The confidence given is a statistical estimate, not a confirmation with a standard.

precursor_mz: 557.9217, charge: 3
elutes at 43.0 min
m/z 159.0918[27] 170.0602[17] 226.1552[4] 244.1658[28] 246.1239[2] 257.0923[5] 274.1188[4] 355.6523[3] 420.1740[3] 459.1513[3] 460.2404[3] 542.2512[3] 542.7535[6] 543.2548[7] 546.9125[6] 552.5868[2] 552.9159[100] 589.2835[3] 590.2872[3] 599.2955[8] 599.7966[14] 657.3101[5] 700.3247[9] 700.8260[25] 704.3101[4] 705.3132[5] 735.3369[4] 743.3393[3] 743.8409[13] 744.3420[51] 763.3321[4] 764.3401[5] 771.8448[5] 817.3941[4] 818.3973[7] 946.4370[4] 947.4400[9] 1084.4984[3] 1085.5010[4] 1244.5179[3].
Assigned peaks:
244.1658,y2
159.0918,imm. W
226.1552,y2-H2O
946.4370,y8
704.3101,y6
817.3941,y7
274.1188,b2
763.3321,b13(2+)
460.2404,y4
589.2835,y5
743.3393,y13(2+)
246.1239,a2
Assignment: WSSDLHELDESEPK [99%]
Monoisotopic mass: 1670.7424 Da; Precursor mass error: +0.5 ppm; Explained intensity: 22%; Backbone bonds with an ion: 9 of 13; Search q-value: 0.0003; Observed mass: 1670.743 Da

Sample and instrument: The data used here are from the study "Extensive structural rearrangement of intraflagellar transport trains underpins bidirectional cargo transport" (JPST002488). The sample was prepared from Chlamydomonas reinhardtii. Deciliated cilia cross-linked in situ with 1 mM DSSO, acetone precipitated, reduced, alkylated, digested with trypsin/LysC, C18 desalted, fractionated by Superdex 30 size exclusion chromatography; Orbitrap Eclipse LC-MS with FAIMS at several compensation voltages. Experimental condition: strain: CC-4422 (dhc1b-3, mt+); genotype: dhc1b-3 temperature-sensitive dynein-2 heavy chain mutant; material: cilia; treatment: 34 °C for 10 hours, in situ DSSO cross-linking; medium: Tris-acetate-phosphate (TAP); extract: DSSO cross-linked peptides, size exclusion chromatography fraction; fraction: SEC B12. Digested with trypsin. Instrument | Orbitrap Eclipse.